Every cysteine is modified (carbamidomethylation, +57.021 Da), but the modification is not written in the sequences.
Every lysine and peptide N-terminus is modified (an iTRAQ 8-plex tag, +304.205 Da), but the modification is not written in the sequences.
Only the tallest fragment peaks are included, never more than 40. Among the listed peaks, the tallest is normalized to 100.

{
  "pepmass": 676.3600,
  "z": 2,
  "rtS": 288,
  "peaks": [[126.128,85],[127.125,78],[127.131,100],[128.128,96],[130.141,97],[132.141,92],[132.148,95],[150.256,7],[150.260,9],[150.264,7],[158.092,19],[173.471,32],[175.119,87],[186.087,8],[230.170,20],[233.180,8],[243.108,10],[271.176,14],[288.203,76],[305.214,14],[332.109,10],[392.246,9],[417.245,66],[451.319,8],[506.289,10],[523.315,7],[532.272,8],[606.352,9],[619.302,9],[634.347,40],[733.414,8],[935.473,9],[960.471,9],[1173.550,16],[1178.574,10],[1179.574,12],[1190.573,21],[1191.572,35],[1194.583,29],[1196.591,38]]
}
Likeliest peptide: SGGQVSDELR, probability 99%
Modified residues: only the fixed ones | Formula: C48[13C]7H94N17[15N]O21 | Precursor mass error: +0.6 ppm | Bonds covered: 8 of 9 | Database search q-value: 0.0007 | Protein match: Nuclear cap-binding protein subunit 2 (CBC2, Q08920) | Species: Saccharomyces cerevisiae | Neutral mass: 1350.705 Da | Stretches of unproven order: none
Fragment assignments:
y(1)-NH3 158.092
y(1) 175.119
GGQ internal 243.108
y(2)-NH3 271.176
y(2) 288.203
cleaved tag 305.214
SDE internal 332.109
b(1) 392.246
y(3) 417.245
b(3) 506.289
y(4) 532.272
a(4) 606.352
y(5) 619.302
b(4) 634.347
b(5) 733.414
b(7) 935.473
y(9) 960.471

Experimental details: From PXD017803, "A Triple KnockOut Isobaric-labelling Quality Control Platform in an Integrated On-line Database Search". The sample comes from Saccharomyces cerevisiae. Digestion protease: trypsin. Method used for fragmentation: HCD.